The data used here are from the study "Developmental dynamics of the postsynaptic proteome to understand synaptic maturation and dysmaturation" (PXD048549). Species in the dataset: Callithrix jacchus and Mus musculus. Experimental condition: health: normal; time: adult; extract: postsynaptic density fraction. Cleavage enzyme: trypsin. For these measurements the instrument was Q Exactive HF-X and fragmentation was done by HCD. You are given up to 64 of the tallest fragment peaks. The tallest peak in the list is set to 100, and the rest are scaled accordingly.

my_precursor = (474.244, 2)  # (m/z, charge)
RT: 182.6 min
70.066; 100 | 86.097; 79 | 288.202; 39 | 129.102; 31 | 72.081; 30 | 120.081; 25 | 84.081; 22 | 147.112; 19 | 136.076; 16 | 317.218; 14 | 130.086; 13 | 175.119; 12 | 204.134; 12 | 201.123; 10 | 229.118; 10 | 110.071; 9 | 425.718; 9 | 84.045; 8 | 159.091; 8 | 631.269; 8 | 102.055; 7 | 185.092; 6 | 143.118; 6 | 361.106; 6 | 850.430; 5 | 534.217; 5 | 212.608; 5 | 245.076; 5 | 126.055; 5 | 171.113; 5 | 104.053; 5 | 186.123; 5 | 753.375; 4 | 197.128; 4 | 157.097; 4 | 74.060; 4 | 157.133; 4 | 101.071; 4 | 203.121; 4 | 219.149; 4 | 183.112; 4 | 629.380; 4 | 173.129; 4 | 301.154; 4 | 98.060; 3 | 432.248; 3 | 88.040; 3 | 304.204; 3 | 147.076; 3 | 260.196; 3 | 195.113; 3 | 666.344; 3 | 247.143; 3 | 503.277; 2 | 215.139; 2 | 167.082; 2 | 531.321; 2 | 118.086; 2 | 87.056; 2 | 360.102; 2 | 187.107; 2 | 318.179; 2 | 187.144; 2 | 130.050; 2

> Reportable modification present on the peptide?
No modification to report.

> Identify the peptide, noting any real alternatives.
1. PPSYADLGK (very strong)

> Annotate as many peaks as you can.
70.066: P immonium, 86.097: L/I immonium, 129.102: y1-H2O, 84.081: K-NH3 immonium, 147.112: y1, 136.076: Y immonium, 317.218: y3, 130.086: y1-NH3, 204.134: y2, 201.123: int DL-CO, 229.118: int DL, 425.718: y8^2, 631.269: b6, 185.092: int PS, 143.118: int LG-CO, 850.430: y8, 534.217: int PSYAD, 171.113: int LG, 186.123: y2-H2O, 753.375: y7, 157.097: int PS-CO, 432.248: y4, 88.040: D immonium, 195.113: b2, 666.344: y6, 503.277: y5, 167.082: int PS-H2O, 187.107: y2-NH3

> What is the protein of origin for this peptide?
Non-selective voltage-gated ion channel VDAC2 (VDAC2, U3BRF6, Callithrix jacchus), residues 15 to 23.